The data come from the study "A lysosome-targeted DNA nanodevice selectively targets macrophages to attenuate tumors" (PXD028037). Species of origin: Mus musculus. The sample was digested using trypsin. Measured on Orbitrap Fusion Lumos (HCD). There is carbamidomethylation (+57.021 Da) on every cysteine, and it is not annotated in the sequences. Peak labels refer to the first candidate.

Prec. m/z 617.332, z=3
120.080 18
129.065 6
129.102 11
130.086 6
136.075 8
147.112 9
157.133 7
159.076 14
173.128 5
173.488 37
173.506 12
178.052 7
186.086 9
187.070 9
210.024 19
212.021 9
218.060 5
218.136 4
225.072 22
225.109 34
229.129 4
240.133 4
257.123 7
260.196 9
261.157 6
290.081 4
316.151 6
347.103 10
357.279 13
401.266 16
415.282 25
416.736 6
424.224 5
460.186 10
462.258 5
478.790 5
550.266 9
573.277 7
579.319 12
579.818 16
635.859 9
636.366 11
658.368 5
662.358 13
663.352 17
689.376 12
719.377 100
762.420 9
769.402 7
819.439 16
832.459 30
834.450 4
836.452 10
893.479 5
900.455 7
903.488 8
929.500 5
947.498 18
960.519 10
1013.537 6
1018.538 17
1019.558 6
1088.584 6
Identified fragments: 147.112: y1+, 260.196: y2+, 662.358: y5+, 719.377: y6+, 832.459: y7+, 416.736: y7++, 903.488: y8+, 960.519: y9+, 1088.584: y11+, 240.133: b2+, 550.266: b4+, 663.352: b5+, 762.420: b6+, 819.439: b7+, 947.498: b9+, 1018.538: b10+, 129.102: y1-H2O+, 130.086: y1-NH3+, 1013.537: y10-H2O+, 929.500: b9-H2O+, 129.065: int GA, 186.086: int GAG, 218.060: int GC, 257.123: int GAGA, 290.081: int CE, 347.103: int GCE, 424.224: int YFL, 460.186: int IGCE, 120.080: immonium F, 136.075: immonium Y
Suggested sequence: [Gln->pyro-Glu]-QKYFLVGAGAIGCELLK
ID confidence: near certain
Other contenders: nothing close
Modified residues: cyclisation to pyroglutamate on the N-terminus
Share of listed intensity explained: 51%
Backbone bonds with an ion: 12 of 16
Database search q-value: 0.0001
Observed mass: 1848.974 Da
Order not shown by the fragments: Q1-K2, Y3-F4, C13-L15